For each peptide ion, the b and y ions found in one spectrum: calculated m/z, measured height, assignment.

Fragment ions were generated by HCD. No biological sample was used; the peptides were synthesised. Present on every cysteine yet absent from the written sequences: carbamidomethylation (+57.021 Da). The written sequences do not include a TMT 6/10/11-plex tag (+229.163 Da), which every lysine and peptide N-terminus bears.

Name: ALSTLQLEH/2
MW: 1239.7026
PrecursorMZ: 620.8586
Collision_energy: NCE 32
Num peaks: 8
156.077 100 y1
285.119 27 y2
301.207 4 b1
398.203 12 y3
843.514 87 b6
940.510 1 y8
956.598 58 b7
1085.640 69 b8

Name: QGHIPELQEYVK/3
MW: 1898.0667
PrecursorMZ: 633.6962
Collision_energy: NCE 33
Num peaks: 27
276.658 27 b3^2
319.707 2 y3^2
333.200 23 b4^2
358.229 5 b1
376.276 62 y1
381.727 7 b5^2
415.250 7 b2
446.248 55 b6^2
448.258 1 y5^2
475.344 54 y2
502.790 22 b7^2
504.800 1 y6^2
552.309 96 b3
566.819 21 b8^2
617.848 25 y8^2
631.341 25 b9^2
638.407 61 y3
665.393 100 b4
674.390 2 y9^2
712.872 4 b10^2
767.450 41 y4
891.489 6 b6
895.509 19 y5
1004.573 4 b7
1008.593 8 y6
1137.635 2 y7
1234.688 5 y8

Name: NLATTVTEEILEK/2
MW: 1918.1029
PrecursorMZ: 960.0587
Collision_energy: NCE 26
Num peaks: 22
344.213 34 b1
376.276 100 y1
457.297 57 b2
505.318 44 y2
528.334 74 b3
618.402 46 y3
629.382 44 b4
730.430 46 b5
829.498 61 b6
860.529 23 y5
930.546 21 b7
989.572 13 y6
1090.619 87 y7
1188.631 47 b9
1189.688 39 y8
1290.735 35 y9
1301.715 47 b10
1391.783 71 y10
1414.799 37 b11
1462.820 46 y11
1543.842 53 b12
1575.904 39 y12